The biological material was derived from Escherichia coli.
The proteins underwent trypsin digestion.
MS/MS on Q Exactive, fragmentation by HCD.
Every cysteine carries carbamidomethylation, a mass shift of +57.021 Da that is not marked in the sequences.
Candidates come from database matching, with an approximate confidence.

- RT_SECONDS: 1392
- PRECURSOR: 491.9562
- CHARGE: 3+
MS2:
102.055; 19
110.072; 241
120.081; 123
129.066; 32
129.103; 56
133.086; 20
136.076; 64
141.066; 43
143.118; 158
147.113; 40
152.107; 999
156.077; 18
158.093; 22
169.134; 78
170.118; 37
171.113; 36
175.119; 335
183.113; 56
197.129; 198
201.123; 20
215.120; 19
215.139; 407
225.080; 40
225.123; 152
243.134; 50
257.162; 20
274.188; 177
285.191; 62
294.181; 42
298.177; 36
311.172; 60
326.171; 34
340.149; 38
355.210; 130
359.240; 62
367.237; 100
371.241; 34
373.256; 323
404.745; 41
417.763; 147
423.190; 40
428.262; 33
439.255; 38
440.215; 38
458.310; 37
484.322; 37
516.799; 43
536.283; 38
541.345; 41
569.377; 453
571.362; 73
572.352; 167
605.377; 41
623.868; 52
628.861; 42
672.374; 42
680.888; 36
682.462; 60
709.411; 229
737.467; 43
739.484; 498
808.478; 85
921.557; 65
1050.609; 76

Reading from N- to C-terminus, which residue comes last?
Arginine, R.

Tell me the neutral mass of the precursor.
1472.847 Da, which is the difference m/z − 1.00728 multiplied by 3.

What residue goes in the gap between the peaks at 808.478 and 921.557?
Spacing 113.079 -> leucine or isoleucine (L/I), residue mass 113.084.

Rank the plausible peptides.
LNK[+68.0262]ELVHNVALR
Reliability: 0.99

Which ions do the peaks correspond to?
175.12 y1, 359.24 y3, 458.31 y4, 572.35 y5, 709.41 y6, 355.21 y6^2, 808.48 y7, 404.75 y7^2, 921.56 y8, 1050.61 y9, 623.87 y10^2, 680.89 y11^2, 158.09 y1-NH3, 516.80 y9-H2O^2, 672.37 y11-NH3^2, 439.26 int. K[+68.0262]EL, 440.22 int. NK[+68.0262]E, 102.06 E immonium, 110.07 H immonium

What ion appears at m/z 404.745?
mz=404.745; ion=y7^2; description=the last 7 residues (VHNVALR), charge 2+

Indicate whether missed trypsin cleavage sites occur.
There are none.

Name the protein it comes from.
Large ribosomal subunit assembly factor BipA (bipA, P0A3B3), residues 335 to 346.